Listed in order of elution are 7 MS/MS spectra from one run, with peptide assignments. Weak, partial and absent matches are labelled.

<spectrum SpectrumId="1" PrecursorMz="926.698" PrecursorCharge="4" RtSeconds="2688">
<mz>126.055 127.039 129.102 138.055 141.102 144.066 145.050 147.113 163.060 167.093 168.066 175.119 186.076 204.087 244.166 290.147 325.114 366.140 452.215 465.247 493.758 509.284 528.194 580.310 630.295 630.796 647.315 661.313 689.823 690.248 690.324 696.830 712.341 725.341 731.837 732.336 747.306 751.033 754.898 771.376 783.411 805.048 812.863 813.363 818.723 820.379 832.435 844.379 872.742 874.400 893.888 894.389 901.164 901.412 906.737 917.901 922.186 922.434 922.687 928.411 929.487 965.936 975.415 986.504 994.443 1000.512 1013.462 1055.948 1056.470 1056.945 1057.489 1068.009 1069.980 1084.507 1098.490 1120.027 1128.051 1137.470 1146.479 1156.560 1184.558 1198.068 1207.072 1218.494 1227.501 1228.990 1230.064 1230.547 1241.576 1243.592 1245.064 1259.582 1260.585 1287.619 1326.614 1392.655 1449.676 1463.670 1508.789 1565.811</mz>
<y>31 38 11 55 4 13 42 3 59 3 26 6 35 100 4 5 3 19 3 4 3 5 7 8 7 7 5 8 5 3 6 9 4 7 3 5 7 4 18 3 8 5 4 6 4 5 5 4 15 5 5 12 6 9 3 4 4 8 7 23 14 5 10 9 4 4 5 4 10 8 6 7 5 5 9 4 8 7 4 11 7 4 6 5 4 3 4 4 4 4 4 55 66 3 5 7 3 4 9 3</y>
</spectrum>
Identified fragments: 129.102 (y1-H2O) | 147.113 (y1) | 465.247 (y8++) | 509.284 (y4) | 661.313 (b14++) | 696.830 (b15++) | 754.898 (y14++) | 771.376 (y21+++) | 832.435 (y7) | 922.186 (p-H2O++++) | 922.434 (p-NH3++++) | 922.687 (p-NH3++++ 13C) | 929.487 (y8) | 965.936 (b20++) | 1098.490 (b22++) | 1156.560 (y21++) | 1184.558 (b13) | 1392.655 (b15) | 1508.789 (y14)
Top hit: KGEEEGVGGVGANHAPPDDNH[+57.0215]APPAADKPPPEPQHK [0.15]; alternatively KGEEEGVGGVGANH[+57.0215]APPDDNHAPPAADKPPPEPQHK [0.10]; alternatively none of these [0.75]

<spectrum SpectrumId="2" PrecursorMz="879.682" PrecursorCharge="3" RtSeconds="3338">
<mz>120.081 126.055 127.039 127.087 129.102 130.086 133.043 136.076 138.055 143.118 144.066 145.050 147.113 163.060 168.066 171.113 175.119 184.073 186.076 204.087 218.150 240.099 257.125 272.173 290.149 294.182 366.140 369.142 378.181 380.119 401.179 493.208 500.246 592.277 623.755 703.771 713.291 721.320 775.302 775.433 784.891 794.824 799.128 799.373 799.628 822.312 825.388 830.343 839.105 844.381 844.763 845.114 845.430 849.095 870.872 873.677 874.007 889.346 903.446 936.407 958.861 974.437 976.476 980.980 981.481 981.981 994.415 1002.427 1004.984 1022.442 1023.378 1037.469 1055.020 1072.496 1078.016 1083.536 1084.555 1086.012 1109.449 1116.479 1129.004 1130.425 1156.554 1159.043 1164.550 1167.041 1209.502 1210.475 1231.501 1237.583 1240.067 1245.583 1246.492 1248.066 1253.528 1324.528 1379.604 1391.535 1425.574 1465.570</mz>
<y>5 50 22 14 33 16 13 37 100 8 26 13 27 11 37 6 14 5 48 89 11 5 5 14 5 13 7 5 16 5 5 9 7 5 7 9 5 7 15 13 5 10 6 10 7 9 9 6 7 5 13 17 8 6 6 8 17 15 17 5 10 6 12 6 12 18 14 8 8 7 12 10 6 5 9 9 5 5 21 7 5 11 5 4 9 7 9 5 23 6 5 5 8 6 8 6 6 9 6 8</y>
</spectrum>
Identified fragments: 129.102 (y1-H2O) | 130.086 (y1-NH3) | 133.043 (imm. C(cam)) | 147.113 (y1) | 218.150 (y2) | 378.181 (y3) | 401.179 (b3) | 493.208 (y4) | 500.246 (b4) | 592.277 (y5) | 623.755 (y11++) | 703.771 (y12++) | 721.320 (y6) | 775.302 (b6) | 822.312 (b13++) | 873.677 (p-H2O+++) | 874.007 (p-NH3+++) | 889.346 (b7) | 958.861 (b16++) | 974.437 (a8) | 994.415 (y9) | 1002.427 (b8) | 1023.378 (b17++) | 1109.449 (y10) | 1116.479 (b9) | 1130.425 (b19++) | 1231.501 (b10) | 1246.492 (y11) | 1391.535 (b11)
Top hit: RDEVC[+57.0215]N[+0.9840]NINDC[+57.0215]HDGTDEVDC[+57.0215]AK [0.95]
Backbone bonds with an ion: 16 of 21

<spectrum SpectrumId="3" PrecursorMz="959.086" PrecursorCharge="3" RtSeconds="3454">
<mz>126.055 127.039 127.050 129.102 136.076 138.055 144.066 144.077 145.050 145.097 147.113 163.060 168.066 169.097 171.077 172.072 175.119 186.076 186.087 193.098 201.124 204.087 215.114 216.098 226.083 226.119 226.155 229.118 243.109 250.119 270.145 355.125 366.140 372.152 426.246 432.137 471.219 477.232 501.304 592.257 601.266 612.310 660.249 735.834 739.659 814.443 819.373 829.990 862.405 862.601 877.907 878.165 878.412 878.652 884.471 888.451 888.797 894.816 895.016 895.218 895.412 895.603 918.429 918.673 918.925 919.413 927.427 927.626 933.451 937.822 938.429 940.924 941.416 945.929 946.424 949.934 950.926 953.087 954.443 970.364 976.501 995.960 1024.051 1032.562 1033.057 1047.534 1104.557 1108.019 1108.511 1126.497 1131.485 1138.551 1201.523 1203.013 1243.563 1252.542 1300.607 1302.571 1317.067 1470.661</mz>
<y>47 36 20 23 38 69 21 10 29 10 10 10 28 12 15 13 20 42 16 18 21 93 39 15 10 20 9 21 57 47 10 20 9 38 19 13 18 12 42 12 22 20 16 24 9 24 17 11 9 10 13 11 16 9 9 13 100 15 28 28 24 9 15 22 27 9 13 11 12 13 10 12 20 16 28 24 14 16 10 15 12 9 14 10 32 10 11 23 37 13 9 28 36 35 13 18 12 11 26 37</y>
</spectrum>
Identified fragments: 129.102 (y1-H2O) | 144.077 (a1) | 147.113 (y1) | 172.072 (b1) | 215.114 (a2) | 226.083 (b2-NH3) | 243.109 (b2) | 270.145 (int PAT) | 355.125 (b3-NH3) | 372.152 (b3) | 471.219 (b4) | 501.304 (y4) | 592.257 (y10-H2O++) | 601.266 (y10++) | 735.834 (y13++) | 1201.523 (y10) | 1203.013 (y23++) | 1252.542 (y24++) | 1302.571 (y11) | 1317.067 (y25++) | 1470.661 (y13)
Top hit: [+57.0215]-NAEVGSGDSSDVTEPATPEEDDDPKEK [0.40]; alternatively none of these [0.60]

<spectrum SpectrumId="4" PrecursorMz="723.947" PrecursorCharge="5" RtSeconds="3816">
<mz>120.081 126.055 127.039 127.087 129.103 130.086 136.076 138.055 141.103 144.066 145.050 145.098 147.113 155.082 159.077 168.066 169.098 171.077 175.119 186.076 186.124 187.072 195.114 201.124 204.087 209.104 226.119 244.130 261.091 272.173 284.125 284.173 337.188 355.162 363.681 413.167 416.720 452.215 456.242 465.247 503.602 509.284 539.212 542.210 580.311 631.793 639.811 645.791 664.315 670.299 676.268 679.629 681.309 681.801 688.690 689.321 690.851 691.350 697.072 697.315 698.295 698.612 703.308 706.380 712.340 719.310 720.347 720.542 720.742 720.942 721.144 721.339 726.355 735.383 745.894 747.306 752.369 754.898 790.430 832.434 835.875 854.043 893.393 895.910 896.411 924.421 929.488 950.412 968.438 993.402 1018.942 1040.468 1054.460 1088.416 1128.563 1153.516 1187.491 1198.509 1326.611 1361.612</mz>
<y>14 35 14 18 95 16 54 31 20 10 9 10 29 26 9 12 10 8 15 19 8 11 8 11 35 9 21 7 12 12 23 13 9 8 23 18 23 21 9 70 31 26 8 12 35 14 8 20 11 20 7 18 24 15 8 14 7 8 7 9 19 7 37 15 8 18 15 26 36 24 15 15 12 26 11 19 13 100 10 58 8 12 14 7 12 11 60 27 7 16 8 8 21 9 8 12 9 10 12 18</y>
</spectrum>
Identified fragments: 127.087 (a2) | 129.103 (y1-H2O) | 130.086 (y1-NH3) | 141.103 (int AP-CO) | 147.113 (y1) | 155.082 (b2) | 159.077 (int GE-CO) | 169.098 (int AP) | 187.072 (int GE) | 195.114 (int PP) | 209.104 (int HA) | 226.119 (int PQ) | 244.130 (int DK) | 284.125 (b3) | 284.173 (y2) | 337.188 (int APPA) | 355.162 (int EPQ) | 413.167 (b4) | 416.720 (y7++) | 452.215 (int PEPQ) | 456.242 (y8-H2O++) | 465.247 (y8++) | 503.602 (y14+++) | 509.284 (y4) | 539.212 (int PPDDN) | 542.210 (b5) | 580.311 (int PPAADK) | 645.791 (b14++) | 676.268 (int PPDDNH) | 679.629 (b21+++) | 681.309 (b15++) | 698.295 (b7) | 703.308 (b22+++) | 720.347 (p-H2O^5) | 720.542 (p-NH3^5) | 720.742 (p-NH3^5 13C) | 720.942 (p-NH3^5 13C2) | 721.144 (p-NH3^5 13C3) | 735.383 (y6) | 745.894 (y14-H2O++) | 752.369 (y21+++) | 754.898 (y14++) | 832.434 (y7) | 835.875 (b18++) | 893.393 (b19++) | 896.411 (b28+++) | 929.488 (y8) | 950.412 (b20++) | 968.438 (b11) | 1018.942 (b21++) | 1054.460 (b22++) | 1153.516 (b13) | 1361.612 (b15)
Top hit: PGEEEGVGGVGANHAPPDDNHAPPAADKPPPEPQHK [0.99]
Backbone bonds with an ion: 20 of 35 | Cleavage: one end was not made by the enzyme

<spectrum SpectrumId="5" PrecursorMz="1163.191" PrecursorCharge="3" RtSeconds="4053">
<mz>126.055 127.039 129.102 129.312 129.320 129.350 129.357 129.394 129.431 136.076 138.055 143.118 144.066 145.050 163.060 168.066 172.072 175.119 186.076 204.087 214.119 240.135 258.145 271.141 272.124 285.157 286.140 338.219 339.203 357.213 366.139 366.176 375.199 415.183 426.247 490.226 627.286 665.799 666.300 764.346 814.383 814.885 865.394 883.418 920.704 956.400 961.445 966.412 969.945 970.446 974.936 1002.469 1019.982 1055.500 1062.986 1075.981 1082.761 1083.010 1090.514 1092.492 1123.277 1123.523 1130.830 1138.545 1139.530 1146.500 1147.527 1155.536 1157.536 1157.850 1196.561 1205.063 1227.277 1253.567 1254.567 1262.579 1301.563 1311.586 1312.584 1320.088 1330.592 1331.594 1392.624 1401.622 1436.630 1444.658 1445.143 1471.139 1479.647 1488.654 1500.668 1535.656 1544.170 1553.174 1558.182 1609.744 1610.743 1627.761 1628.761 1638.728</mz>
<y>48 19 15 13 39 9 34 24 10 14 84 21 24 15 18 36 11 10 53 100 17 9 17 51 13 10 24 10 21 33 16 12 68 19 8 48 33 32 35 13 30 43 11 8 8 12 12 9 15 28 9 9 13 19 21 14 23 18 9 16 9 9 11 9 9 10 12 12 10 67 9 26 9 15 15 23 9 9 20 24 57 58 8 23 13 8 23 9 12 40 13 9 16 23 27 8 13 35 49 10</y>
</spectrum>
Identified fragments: 129.102 (y1-H2O) | 136.076 (imm. Y) | 214.119 (b2) | 240.135 (int AVS-H2O) | 258.145 (int AVS) | 271.141 (b3) | 285.157 (int NGI) | 375.199 (y4) | 490.226 (y5) | 627.286 (y6) | 665.799 (y13++) | 666.300 (y13++ 13C) | 764.346 (y7) | 814.383 (y16++) | 814.885 (y16++ 13C) | 865.394 (y8) | 969.945 (y19++) | 970.446 (y19++ 13C) | 1090.514 (y22++) | 1146.500 (y11) | 1253.567 (y25-NH3++) | 1312.584 (y13-H2O) | 1330.592 (y13) | 1331.594 (y13 13C) | 1479.647 (y29-NH3++) | 1544.170 (y30-NH3++) | 1609.744 (y16-H2O) | 1610.743 (y16-NH3) | 1627.761 (y16) | 1628.761 (y16 13C)
Top hit: VNGIESSYDDNNAAVSSHPSIPSGSHTHHN[+0.9840]GGNK [0.90]
Backbone bonds with an ion: 12 of 33 | Species: Bombyx mori

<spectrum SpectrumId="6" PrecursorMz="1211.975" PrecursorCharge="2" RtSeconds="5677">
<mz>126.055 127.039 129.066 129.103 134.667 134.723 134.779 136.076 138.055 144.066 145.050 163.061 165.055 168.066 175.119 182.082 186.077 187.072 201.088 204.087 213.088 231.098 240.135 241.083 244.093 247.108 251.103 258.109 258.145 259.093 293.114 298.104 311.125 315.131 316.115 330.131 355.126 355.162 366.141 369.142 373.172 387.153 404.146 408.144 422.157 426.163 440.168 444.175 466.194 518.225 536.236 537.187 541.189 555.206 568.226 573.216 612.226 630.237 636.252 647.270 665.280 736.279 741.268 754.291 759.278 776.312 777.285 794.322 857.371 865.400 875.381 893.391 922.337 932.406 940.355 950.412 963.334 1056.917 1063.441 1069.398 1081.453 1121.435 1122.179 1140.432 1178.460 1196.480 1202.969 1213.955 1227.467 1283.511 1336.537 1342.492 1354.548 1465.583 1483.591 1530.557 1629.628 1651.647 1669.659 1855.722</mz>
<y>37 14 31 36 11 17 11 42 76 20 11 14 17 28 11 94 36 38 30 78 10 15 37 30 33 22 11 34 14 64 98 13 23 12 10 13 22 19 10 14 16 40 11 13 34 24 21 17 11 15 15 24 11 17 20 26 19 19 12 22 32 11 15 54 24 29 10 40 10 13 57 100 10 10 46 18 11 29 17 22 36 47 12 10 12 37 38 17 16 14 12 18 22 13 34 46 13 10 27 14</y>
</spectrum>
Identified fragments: 129.066 (int GA) | 136.076 (imm. Y) | 182.082 (y1) | 187.072 (int EG) | 201.088 (int AE) | 231.098 (int EE-CO) | 240.135 (b2-H2O) | 241.083 (int EE-H2O) | 244.093 (int GEG) | 258.109 (int AEG) | 258.145 (b2) | 259.093 (int EE) | 293.114 (y2-H2O) | 298.104 (int EGE-H2O) | 311.125 (y2) | 315.131 (int GEGA) | 316.115 (int EGE) | 330.131 (int AEE) | 355.162 (b3-H2O) | 373.172 (b3) | 387.153 (int AEGE) | 408.144 (int DYE) | 422.157 (y3-H2O) | 440.168 (y3) | 518.225 (b4-H2O) | 536.236 (b4) | 537.187 (int DYEE) | 568.226 (y5) | 647.270 (b5-H2O) | 665.280 (b5) | 736.279 (y7-H2O) | 754.291 (y7) | 776.312 (b6-H2O) | 794.322 (b6) | 865.400 (a7) | 875.381 (b7-H2O) | 893.391 (b7) | 922.337 (y9-H2O) | 932.406 (b8-H2O) | 940.355 (y9) | 950.412 (b8) | 1056.917 (b20++) | 1063.441 (b9-H2O) | 1069.398 (y10) | 1081.453 (b9) | 1121.435 (b21++) | 1140.432 (y11) | 1178.460 (b10-H2O) | 1196.480 (b10) | 1202.969 (p-H2O++) | 1227.467 (y12) | 1283.511 (b11) | 1336.537 (b12-H2O) | 1342.492 (y13) | 1354.548 (b12) | 1465.583 (b13-H2O) | 1483.591 (b13) | 1530.557 (y15) | 1629.628 (y16) | 1651.647 (b15-H2O) | 1669.659 (b15) | 1855.722 (b17)
Top hit: EKDYEEVGMDSAEGEGEGAEEY [0.99]
Backbone bonds with an ion: 17 of 21 | Species: Bombyx mori | Cleavage: one end was not made by the enzyme

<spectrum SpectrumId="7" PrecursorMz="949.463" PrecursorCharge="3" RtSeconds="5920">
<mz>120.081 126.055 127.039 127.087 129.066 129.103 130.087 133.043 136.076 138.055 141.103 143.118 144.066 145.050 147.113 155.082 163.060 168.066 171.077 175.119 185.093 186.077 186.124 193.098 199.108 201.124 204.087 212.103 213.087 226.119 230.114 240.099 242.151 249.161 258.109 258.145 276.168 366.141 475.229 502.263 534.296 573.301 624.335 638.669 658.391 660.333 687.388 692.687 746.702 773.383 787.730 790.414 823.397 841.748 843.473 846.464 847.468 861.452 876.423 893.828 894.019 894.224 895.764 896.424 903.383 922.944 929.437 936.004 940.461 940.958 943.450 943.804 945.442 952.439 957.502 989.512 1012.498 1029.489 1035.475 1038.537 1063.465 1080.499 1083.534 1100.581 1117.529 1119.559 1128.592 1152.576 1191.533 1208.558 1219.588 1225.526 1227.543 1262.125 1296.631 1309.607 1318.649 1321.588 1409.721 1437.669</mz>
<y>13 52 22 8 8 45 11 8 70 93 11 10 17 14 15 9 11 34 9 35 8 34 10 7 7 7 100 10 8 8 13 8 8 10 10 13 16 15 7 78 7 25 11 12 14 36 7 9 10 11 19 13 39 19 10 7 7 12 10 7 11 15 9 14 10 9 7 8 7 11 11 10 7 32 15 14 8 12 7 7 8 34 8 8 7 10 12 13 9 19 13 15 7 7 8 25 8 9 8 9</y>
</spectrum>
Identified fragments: 136.076 (imm. Y) | 175.119 (y1) | 249.161 (a2) | 258.145 (int TGV) | 276.168 (y2) | 502.263 (y4) | 534.296 (b5) | 573.301 (y5) | 660.333 (y6) | 773.383 (b7-NH3) | 790.414 (b7) | 823.397 (y7) | 861.452 (b8) | 929.437 (y16++) | 943.450 (p-H2O+++) | 952.439 (y8) | 989.512 (b9) | 1063.465 (y9-NH3) | 1080.499 (y9) | 1152.576 (b10) | 1191.533 (y10-NH3) | 1208.558 (y10) | 1296.631 (b12) | 1309.607 (y11) | 1409.721 (b13) | 1437.669 (y12)
Top hit: IYTGVQQAQYSGLQTQQEYSAPETR [0.99]
Backbone bonds with an ion: 17 of 24 | Species: Bombyx mori | Cleavage: one end was not made by the enzyme

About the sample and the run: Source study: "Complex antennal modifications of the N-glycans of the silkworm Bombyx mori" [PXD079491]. Material from Bombyx mori was analysed. Proteolysis was carried out with trypsin. Instrument: Q Exactive HF, HCD.